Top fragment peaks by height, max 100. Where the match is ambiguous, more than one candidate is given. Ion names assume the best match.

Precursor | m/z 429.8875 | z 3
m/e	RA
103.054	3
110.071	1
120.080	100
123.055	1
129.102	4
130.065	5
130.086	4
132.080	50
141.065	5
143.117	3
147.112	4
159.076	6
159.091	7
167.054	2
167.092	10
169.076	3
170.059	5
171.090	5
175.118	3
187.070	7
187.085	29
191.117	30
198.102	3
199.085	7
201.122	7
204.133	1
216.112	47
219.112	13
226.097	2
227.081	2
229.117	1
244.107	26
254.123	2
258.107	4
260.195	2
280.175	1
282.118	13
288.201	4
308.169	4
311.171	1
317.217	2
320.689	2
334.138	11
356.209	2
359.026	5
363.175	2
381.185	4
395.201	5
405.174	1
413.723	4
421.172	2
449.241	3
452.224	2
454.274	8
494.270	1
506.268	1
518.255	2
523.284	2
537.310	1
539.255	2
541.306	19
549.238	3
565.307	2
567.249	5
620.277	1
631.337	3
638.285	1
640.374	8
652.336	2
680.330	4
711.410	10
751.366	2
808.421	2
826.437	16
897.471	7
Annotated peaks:
y1 147.112
y2 260.195
y3 454.274
y4 541.306
y5 640.374
y5++ 320.689
y6 711.410
y6++ 356.209
y7 826.437
y7++ 413.723
y8 897.471
y8++ 449.241
b2 244.107
y1-H2O 129.102
y1-NH3 130.086
y7-H2O 808.421
b2-H2O 226.097
a2 216.112
a3 363.175
internal-AD-CO 159.076
internal-AD 187.070
internal-FA-CO 191.117
internal-FA 219.112
internal-SH[Carbamidomethyl]-CO 254.123
internal-ADA 258.107
internal-H[Carbamidomethyl]L-CO 280.175
internal-SH[Carbamidomethyl] 282.118
internal-H[Carbamidomethyl]L 308.169
internal-FAD 334.138
internal-VSH[Carbamidomethyl] 381.185
internal-SH[Carbamidomethyl]L 395.201
internal-FADA 405.174
internal-AVSH[Carbamidomethyl] 452.224
internal-VSH[Carbamidomethyl]L 494.270
immonium H 110.071
immonium F 120.080
immonium W 159.091
Likeliest peptide: GWFADAVSH[Carbamidomethyl]LK
Match probability: 0.70
Alternative assignments: anything else (confidence 0.30)

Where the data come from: The sample is from Phaeodactylum tricornutum. Sample conditions: material: cells. enzyme=trypsin. The experiment used Q Exactive Plus as its mass spectrometer.